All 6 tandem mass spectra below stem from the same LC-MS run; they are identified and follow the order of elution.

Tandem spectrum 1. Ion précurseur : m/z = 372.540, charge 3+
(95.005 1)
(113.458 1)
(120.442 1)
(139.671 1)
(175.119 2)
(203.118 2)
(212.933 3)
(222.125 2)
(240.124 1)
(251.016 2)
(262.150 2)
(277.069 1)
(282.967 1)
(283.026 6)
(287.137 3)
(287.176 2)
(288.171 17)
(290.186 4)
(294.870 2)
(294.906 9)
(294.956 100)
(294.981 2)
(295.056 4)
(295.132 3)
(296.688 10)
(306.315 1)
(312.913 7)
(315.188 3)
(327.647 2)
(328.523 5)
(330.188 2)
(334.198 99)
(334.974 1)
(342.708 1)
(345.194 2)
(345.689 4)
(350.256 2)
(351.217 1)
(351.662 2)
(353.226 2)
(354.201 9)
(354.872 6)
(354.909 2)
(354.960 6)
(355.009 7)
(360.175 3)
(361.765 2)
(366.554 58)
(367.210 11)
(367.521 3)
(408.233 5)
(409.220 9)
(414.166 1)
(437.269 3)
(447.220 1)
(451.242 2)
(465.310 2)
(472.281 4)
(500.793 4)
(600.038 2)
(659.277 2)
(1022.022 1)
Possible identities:
* DGKRLHFSR (probable, 90%)
Calculated mass: 1114.5996 Da | Residues the ladder does not order: L5-H6
Annotated peaks:
175.119: y1
262.150: y2
315.188: y7 3+
330.188: y5 2+
334.198: y8 3+
345.194: b6-H2O 2+
345.689: b6-NH3 2+
354.201: b6 2+
408.233: y6 2+
409.220: y3
472.281: y7 2+
500.793: y8 2+

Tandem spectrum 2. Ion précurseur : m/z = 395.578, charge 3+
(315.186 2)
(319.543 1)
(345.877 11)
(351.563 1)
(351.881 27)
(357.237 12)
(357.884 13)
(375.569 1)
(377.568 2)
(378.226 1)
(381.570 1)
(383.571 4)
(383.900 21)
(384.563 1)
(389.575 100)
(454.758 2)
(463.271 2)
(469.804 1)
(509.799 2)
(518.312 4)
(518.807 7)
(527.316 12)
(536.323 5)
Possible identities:
* DRRERVLKL (probable, 90%)
Calculated mass: 1183.7149 Da | Residues the ladder does not order: R2-L7
Annotated peaks:
357.237: y8 3+
389.575: parent-H2O 3+
454.758: b7-NH3 2+
463.271: b7 2+
518.312: b8-H2O 2+
518.807: b8-NH3 2+
527.316: b8 2+

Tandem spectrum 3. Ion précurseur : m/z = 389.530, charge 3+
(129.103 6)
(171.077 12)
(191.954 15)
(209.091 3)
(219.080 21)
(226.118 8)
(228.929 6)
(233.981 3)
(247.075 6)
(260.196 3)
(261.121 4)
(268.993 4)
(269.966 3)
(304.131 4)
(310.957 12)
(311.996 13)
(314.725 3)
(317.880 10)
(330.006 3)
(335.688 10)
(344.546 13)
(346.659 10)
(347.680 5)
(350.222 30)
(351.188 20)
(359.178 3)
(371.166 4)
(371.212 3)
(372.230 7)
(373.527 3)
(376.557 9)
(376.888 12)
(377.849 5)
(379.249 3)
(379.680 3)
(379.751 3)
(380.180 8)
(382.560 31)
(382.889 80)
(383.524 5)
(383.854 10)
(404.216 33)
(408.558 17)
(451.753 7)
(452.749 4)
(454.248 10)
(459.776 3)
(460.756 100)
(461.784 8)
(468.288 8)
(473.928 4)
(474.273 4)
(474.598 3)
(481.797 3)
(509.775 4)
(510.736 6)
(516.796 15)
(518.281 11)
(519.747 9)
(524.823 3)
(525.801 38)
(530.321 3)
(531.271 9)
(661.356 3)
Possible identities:
* DMLHRFYGK (probable, 95%)
Calculated mass: 1165.5702 Da | Residues the ladder does not order: R5-G8
Annotated peaks:
129.103: y1-H2O
219.080: a2
247.075: b2
335.688: y5 2+
351.188: y8 3+
383.524: parent-H2O 3+
383.854: parent-NH3 3+
404.216: y6 2+
460.756: y7 2+
510.736: b8 2+

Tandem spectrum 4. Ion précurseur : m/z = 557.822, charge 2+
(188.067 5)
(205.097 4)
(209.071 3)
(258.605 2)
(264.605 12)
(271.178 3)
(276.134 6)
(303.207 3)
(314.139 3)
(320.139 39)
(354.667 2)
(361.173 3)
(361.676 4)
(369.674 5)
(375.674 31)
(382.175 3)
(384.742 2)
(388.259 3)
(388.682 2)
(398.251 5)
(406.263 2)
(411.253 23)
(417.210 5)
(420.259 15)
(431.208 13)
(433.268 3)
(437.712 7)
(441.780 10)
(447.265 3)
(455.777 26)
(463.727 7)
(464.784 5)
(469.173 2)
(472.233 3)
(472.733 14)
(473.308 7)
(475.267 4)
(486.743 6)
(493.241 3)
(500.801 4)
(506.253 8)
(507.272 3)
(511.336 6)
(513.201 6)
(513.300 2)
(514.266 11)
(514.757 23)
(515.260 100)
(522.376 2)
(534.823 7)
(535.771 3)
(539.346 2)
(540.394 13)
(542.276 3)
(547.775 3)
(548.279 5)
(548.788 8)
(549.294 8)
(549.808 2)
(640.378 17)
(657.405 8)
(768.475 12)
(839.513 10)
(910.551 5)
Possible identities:
* RLQLEKAAW (secure, 99%)
Calculated mass: 1113.6295 Da | Residues the ladder does not order: R1-Q3
Annotated peaks:
205.097: y1
271.178: KAA internal
276.134: y2
384.742: b6 2+
398.251: b3
411.253: b7-H2O 2+
420.259: b7 2+
447.265: b8-NH3 2+
455.777: b8 2+
475.267: y4
511.336: b4
640.378: b5
768.475: b6
839.513: b7
910.551: b8

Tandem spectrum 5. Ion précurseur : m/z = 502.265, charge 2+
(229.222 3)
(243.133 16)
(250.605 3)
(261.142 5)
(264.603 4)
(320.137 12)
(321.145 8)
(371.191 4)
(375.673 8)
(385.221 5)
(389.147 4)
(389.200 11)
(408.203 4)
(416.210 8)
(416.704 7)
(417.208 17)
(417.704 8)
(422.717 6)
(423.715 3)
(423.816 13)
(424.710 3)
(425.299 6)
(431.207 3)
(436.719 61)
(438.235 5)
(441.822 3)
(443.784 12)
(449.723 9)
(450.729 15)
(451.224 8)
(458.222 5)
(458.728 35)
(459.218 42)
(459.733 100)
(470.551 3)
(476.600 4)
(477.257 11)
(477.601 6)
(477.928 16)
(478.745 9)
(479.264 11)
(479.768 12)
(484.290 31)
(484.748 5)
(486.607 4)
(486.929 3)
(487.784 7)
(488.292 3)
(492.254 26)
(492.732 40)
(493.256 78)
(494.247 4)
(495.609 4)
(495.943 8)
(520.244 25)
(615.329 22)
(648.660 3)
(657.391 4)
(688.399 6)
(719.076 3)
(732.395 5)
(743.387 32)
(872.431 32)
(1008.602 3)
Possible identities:
* DRIVMQEL (secure, 99%)
Calculated mass: 1002.5168 Da | Residues the ladder does not order: D1-R2
Annotated peaks:
243.133: y2-H2O
261.142: y2
371.191: y3-H2O
385.221: b3
389.147: MQE internal
389.200: y3
436.719: b7 2+
484.290: b4
493.256: parent-H2O 2+
520.244: y4
615.329: b5
732.395: y6
743.387: b6
872.431: b7

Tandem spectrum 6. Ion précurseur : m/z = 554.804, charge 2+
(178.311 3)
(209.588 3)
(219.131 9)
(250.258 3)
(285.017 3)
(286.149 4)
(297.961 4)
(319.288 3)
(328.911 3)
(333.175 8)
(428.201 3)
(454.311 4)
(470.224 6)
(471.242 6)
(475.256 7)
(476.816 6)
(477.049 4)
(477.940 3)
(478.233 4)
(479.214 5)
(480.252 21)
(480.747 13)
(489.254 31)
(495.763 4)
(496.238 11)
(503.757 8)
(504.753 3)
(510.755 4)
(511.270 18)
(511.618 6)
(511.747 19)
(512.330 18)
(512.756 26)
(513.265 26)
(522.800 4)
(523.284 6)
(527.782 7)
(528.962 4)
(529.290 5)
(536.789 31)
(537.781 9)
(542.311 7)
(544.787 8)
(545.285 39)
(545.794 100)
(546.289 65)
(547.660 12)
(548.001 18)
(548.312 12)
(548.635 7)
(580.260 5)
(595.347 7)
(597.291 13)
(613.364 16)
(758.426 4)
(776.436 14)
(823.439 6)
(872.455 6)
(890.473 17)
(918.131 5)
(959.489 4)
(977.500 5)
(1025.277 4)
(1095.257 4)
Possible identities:
* ERLLTYNSL (secure, 99%)
Calculated mass: 1107.5924 Da | Residues the ladder does not order: E1-R2
Annotated peaks:
219.131: y2
286.149: b2
333.175: y3
478.233: y4-H2O
479.214: y4-NH3
480.252: b8-H2O 2+
489.254: b8 2+
496.238: y4
545.794: parent-H2O 2+
546.289: parent-NH3 2+
580.260: y5-NH3
595.347: b5-H2O
597.291: y5
613.364: b5
872.455: b7-H2O
890.473: b7
959.489: b8-H2O
977.500: b8

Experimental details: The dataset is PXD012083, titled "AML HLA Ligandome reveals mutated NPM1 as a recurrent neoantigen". Material from Homo sapiens was analysed. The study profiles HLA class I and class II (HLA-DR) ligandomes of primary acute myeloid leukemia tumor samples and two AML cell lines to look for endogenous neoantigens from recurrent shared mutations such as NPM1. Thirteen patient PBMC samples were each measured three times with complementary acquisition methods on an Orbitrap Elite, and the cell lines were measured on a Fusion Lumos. The analysis was done without digesting the sample with a protease. For these spectra the fragmentation method was CID.